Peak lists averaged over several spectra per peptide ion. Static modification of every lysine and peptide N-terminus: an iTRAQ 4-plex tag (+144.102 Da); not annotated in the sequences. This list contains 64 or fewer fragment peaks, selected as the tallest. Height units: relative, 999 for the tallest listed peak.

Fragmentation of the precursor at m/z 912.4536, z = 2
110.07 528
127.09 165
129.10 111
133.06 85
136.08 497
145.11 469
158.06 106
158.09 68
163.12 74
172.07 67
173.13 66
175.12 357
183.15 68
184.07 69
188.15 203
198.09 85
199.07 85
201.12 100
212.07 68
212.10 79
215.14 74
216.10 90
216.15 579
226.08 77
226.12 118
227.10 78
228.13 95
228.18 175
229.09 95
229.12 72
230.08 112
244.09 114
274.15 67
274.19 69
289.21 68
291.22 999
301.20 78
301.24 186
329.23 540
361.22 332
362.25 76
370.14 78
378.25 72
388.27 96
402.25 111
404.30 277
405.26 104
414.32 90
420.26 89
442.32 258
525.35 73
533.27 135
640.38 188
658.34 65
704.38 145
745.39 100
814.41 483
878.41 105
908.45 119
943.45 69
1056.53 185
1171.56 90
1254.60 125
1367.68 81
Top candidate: AILM[+15.9949]DLEPGTM[+15.9949]DSVR
Estimated confidence: 99%
Elemental formula: C73[13C]3H130N19[15N]O27S2
Calculated monoisotopic mass: 1822.8927 Da
Intensity explained: 42%
Identified fragments: 145.11 = tag ion; 158.09 = y1-NH3; 175.12 = y1; 188.15 = a1; 216.15 = b1; 274.19 = y2; 301.24 = a2; 329.23 = b2; 361.22 = y3; 414.32 = a3; 442.32 = b3; 525.35 = b4-CH4SO; 640.38 = b5-CH4SO; 704.38 = b5; 814.41 = y8-CH4SO; 878.41 = y8; 943.45 = y9-CH4SO; 1056.53 = y10-CH4SO; 1171.56 = y11-CH4SO

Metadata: Sample species: Plasmodium falciparum. Fragmentation by HCD.